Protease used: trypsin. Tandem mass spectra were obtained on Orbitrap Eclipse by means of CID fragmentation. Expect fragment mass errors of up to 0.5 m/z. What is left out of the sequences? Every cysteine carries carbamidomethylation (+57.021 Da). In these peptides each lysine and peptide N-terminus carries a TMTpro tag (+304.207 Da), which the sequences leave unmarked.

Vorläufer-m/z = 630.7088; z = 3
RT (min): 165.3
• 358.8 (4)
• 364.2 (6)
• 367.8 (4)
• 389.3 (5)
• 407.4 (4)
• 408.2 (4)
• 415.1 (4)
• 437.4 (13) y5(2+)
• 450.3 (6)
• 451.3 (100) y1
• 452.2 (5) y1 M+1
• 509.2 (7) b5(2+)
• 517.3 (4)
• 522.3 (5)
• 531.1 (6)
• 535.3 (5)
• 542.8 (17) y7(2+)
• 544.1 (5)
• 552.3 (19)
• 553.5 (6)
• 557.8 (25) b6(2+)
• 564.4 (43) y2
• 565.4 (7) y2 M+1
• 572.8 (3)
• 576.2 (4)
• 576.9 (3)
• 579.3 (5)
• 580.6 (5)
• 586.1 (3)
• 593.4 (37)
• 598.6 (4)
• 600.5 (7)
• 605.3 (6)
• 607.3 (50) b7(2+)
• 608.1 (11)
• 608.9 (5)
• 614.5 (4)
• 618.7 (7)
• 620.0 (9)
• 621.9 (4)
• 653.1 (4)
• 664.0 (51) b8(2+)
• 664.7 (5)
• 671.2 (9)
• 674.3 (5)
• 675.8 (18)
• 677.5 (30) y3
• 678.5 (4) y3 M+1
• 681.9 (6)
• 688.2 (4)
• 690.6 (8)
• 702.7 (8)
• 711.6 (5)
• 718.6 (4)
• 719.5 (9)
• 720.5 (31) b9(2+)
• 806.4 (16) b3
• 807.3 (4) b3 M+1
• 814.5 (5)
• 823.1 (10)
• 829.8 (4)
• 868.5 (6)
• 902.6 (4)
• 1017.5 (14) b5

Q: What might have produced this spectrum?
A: WEWPNPVLLK
Confidence: firm, 99%

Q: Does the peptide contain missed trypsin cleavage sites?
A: Zero missed sites.